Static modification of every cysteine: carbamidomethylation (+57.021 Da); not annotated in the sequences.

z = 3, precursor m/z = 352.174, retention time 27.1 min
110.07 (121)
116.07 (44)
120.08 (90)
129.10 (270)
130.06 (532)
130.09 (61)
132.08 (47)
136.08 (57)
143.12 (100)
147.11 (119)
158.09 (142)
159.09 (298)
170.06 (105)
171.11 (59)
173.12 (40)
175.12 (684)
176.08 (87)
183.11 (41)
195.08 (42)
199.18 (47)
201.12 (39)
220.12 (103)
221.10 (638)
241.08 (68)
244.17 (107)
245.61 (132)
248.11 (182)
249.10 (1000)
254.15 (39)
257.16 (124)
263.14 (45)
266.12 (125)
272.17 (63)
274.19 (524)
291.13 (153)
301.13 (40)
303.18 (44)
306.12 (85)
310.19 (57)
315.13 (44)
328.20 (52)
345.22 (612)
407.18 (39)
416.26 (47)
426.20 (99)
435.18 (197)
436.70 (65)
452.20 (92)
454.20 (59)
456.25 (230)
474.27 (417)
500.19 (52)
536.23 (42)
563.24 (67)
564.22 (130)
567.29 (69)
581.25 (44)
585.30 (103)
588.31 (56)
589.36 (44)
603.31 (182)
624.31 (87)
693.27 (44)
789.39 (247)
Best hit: QHWEEAVR
How sure: 0.99
Could also be: -
Chemical formula: C46H67N15O14
Calculated monoisotopic mass: 1053.4992 Da
Share of listed intensity explained: 60%
Cleavages seen: 6 of 7
Species: Homo sapiens
Observed mass: 1053.500 Da
Order taken from the database: Q1-H2
Explained peaks: 249.10 [b2-NH3], 175.12 [y1], 345.22 [y3], 274.19 [y2], 474.27 [y4], 159.09 [imm. W], 789.39 [y6], 456.25 [y4-H2O], 435.18 [b3-NH3], 248.11 [b2-H2O], 603.31 [y5], 158.09 [y1-NH3], 564.22 [b4-NH3], 266.12 [b2], 257.16 [y2-NH3], 110.07 [imm. H], 585.30 [y5-H2O], 143.12 [internal AV-CO], 452.20 [b3], 563.24 [b4-H2O], 171.11 [internal AV], 328.20 [y3-NH3], 693.27 [b5-NH3], 581.25 [b4], 173.12 [y3 2+]

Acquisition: Species sampled: Homo sapiens. Sample details: clinical group: histologically normal; time: adult; material: platelets; extract: SDS-PAGE gel protein fractionation; method: gel fractionation, LTQ Orbitrap Elite; fraction: 07. The proteins were cleaved with trypsin. Fragmentation: HCD.